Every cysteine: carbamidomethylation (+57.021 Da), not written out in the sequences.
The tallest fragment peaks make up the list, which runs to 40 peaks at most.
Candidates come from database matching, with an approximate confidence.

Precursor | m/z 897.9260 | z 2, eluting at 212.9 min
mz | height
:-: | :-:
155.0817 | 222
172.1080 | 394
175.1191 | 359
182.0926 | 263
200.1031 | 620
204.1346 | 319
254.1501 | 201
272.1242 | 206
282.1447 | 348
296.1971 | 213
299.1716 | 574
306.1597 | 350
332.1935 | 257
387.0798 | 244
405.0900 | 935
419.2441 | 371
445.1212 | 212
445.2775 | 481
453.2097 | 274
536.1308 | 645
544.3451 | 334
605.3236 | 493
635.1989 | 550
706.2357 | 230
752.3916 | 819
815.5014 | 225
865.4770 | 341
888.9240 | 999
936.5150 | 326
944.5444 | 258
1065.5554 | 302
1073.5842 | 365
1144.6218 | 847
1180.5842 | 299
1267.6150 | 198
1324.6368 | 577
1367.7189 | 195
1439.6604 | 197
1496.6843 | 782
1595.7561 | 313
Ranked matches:
- QAVGDGSDEAIFWIMR (confident)
Elemental formula: C79H119N21O25S
Precursor error: -1.8 ppm
Matched intensity: 58%
Cleavages seen: 14 of 15
Measured neutral mass: 1793.837 Da
Stretches of unproven order: Q1-A2
Peak annotations:
175.1191,y1
306.1597,y2
419.2441,y3
605.3236,y4
752.3916,y5
865.4770,y6
936.5150,y7
1065.5554,y8
1180.5842,y9
1267.6150,y10
1324.6368,y11
1439.6604,y12
1496.6843,y13
1595.7561,y14
200.1031,b2
299.1716,b3
182.0926,b2-H2O
282.1447,b3-NH3
453.2097,b5-H2O
172.1080,a2
888.9240,precursor-H2O++
272.1242,internal-VGD
Looks chimeric with: CTCMVAEESAIVLQGK (2+), giving y2 204.1346, y3 332.1935, y4 445.2775, y5 544.3451, y8 815.5014, y9 944.5444, y10 1073.5842, y11 1144.6218

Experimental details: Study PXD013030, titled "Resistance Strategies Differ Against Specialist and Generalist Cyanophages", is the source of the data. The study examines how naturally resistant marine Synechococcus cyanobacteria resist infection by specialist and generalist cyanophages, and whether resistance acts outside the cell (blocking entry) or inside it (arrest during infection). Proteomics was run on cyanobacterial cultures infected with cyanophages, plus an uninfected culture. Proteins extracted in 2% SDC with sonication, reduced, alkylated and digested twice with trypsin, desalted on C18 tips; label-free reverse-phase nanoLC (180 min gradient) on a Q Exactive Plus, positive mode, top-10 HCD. Conditions of this sample: organism: Synechococcus; treatment: cyanophage infection. Digest: trypsin. Fragmentation method: HCD.